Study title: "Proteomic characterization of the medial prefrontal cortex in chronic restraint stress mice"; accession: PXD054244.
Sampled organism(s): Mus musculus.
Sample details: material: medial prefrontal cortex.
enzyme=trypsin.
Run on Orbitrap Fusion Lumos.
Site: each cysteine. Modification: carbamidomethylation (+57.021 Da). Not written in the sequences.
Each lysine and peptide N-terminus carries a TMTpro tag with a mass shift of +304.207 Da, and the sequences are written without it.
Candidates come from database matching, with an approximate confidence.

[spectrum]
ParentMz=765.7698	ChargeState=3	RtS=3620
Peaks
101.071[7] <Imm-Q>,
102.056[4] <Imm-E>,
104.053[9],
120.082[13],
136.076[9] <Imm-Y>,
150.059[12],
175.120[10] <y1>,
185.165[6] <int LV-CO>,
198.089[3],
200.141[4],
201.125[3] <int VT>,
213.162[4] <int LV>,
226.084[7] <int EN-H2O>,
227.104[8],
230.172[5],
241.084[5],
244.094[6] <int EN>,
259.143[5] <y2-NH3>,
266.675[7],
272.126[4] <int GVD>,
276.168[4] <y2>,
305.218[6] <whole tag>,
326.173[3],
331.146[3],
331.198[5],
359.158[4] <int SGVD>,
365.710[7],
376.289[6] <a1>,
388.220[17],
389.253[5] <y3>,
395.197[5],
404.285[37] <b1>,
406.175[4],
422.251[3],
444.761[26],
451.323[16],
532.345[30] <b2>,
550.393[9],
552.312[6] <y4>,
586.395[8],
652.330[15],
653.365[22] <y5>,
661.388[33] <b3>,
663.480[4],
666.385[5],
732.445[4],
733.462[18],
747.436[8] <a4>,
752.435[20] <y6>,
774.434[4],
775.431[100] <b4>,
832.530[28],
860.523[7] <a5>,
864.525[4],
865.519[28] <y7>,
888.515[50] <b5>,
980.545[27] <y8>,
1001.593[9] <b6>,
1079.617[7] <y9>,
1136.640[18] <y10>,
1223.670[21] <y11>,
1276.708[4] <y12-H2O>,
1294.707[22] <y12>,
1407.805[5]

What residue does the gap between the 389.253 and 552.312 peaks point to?
They sit 163.059 apart, and that matches tyrosine (Y) (residue mass 163.063).

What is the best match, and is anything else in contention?
VQENLLASGVDLVTYITR
Match probability: 99%

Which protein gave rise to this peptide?
V-type proton ATPase subunit C 1 (Atp6v1c1, Q9Z1G3), residues 87 to 104.

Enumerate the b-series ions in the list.
b1, b2, b3, b4, b5 and b6.

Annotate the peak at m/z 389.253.
The annotation at m/z 389.253 is y3, which stands for the last 3 residues (ITR), charge 1+.

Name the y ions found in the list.
y1, y2, y3, y4, y5, y6, y7, y8, y9, y10, y11 and y12.